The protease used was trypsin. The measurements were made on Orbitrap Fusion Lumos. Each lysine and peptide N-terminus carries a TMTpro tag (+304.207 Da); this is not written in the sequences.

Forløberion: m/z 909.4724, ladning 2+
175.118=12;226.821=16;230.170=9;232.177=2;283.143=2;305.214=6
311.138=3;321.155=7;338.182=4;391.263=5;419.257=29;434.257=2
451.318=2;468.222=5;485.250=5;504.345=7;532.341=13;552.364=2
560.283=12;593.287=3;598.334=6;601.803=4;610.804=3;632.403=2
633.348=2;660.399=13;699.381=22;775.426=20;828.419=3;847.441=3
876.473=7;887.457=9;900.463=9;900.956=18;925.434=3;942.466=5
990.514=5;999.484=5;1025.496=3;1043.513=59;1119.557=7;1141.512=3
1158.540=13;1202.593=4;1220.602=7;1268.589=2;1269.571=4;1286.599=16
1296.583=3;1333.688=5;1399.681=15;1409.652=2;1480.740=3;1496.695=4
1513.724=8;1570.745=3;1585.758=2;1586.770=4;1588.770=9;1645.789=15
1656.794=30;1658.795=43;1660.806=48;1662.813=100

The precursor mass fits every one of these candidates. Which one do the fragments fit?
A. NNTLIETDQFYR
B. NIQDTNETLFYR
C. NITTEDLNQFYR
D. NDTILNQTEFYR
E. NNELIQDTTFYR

Candidate B, NIQDTNETLFYR.

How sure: firm, 99%
Assignments: 1043.513 -> y8, 419.257 -> b1, 699.381 -> y5, 775.426 -> b4, 900.956 -> precursor-NH3++, 1286.599 -> y10, 1399.681 -> y11, 1158.540 -> y9, 660.399 -> b3, 532.341 -> b2, 175.118 -> y1, 900.463 -> precursor-H2O++, 504.345 -> a2, 876.473 -> b5, 1220.602 -> b8, 321.155 -> y2-NH3, 1119.557 -> b7, 598.334 -> y4, 305.214 -> whole tag, 990.514 -> b6, 485.250 -> y3, 1333.688 -> b9, 942.466 -> y7, 468.222 -> y3-NH3, 391.263 -> a1, 1202.593 -> b8-H2O, 338.182 -> y2, 1269.571 -> y10-NH3, 828.419 -> y6, 311.138 -> FY internal, 1025.496 -> y8-H2O, 1141.512 -> y9-NH3, 925.434 -> y7-NH3, 1268.589 -> y10-H2O, 632.403 -> a3, 283.143 -> FY-CO internal